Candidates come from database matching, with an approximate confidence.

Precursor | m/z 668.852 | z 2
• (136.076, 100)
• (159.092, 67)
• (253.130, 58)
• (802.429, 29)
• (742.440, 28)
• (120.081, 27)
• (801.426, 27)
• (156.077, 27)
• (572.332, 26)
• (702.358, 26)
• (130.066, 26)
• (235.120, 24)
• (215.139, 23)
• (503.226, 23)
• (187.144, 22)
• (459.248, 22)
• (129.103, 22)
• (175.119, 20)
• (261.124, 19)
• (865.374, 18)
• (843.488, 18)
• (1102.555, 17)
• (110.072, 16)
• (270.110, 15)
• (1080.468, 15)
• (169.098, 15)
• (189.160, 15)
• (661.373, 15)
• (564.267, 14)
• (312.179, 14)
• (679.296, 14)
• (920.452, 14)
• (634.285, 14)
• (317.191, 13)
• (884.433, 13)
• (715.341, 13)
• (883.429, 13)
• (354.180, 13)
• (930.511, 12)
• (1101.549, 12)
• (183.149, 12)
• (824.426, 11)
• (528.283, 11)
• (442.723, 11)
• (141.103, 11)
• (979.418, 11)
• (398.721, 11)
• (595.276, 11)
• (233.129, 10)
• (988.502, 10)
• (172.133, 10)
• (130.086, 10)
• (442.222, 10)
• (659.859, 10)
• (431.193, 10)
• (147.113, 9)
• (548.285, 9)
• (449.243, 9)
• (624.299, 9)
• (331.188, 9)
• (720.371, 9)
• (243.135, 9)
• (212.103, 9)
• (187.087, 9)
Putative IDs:
  [-17.0265]-QLGPDTGILFHR - 99%
PTMs: cyclisation to pyroglutamate on the N-terminus; Formula: C61H93N17O17; Calculated mass: 1335.6935 Da; Species: Gallus gallus; Measured neutral mass: 1335.689 Da; Order not fixed by the main ion series: Q1-G3, P4-D5, G7-I8
Peak assignments: 175.12 [y1] | 312.18 [y2] | 459.25 [y3] | 572.33 [y4] | 742.44 [y6] | 843.49 [y7] | 528.28 [y9^2] | 595.28 [b6] | 442.22 [y3-NH3] | 548.29 [y10-NH3^2] | 634.29 [b7-H2O] | 659.86 [precursor-H2O^2] | 270.11 [internal GPD] | 110.07 [imm. H] | 120.08 [imm. F]

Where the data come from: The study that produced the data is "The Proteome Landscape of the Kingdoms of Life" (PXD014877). Sample details: organism: Gallus gallus; fraction: high-pH fraction 7. The peptides result from digestion with trypsin. Acquisition: HCD on Q Exactive.